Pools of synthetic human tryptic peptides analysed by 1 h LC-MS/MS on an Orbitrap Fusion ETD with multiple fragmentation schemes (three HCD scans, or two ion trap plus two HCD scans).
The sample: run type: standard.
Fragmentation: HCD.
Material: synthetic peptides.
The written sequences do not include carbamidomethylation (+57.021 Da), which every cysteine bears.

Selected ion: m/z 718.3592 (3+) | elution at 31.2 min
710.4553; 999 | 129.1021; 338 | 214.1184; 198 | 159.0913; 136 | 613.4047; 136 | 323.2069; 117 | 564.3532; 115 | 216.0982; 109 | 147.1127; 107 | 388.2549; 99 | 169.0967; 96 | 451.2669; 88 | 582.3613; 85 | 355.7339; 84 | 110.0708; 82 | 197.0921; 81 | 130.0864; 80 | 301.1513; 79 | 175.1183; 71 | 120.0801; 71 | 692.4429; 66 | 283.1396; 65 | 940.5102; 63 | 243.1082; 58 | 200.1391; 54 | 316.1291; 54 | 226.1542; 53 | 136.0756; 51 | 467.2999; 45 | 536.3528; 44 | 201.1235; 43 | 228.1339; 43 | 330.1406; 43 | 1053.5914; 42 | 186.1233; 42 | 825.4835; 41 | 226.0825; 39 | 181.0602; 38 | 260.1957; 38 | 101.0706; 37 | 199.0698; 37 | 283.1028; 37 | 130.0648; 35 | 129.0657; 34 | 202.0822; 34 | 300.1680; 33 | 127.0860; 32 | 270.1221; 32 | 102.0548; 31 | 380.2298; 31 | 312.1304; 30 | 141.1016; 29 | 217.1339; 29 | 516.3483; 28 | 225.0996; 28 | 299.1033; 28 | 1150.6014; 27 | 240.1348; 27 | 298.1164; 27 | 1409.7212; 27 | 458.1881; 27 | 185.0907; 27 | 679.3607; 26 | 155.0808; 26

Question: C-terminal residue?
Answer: That is lysine (K).

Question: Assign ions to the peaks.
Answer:
710.46 y(7)+
129.10 y(1)-H2O+
214.12 b(2)+
159.09 imm(W)
613.40 y(6)+
323.21 internal PPK
564.35 internal PPKGAL
216.10 internal SQ
147.11 y(1)+
388.25 y(4)+
451.27 internal PPKGA
355.73 y(7)++
197.09 b(2)-NH3+
130.09 y(1)-NH3+
301.15 b(3)+
283.14 b(3)-H2O+
940.51 y(9)+
243.11 internal NGA
200.14 internal NL-CO
316.13 internal WE
226.15 internal PK
467.30 internal PKGAL
228.13 internal NL
330.14 internal NSQ
1053.59 y(10)+
186.12 a(2)+
825.48 y(8)+
260.20 y(2)+
101.07 imm(Q)
129.07 internal GA
202.08 internal NS
102.05 imm(E)
380.23 internal PPKG
312.13 internal NSQ-H2O
516.35 y(5)+
1150.60 y(11)-NH3+
298.12 internal WE-H2O
458.19 internal NLDD

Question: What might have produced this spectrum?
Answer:
1) VNSQWENGANLDDPPKGALK (99%)

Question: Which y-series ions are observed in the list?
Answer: y1, y2, y4, y5, y6, y7, y8, y9 and y10.

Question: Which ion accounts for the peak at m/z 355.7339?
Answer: The peak at m/z 355.7339 is y(7)++: the last 7 residues (PPKGALK), charge 2+.

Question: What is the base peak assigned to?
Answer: m/z: 710.4553 | Ion: y(7)+ | Description: the last 7 residues (PPKGALK), charge 1+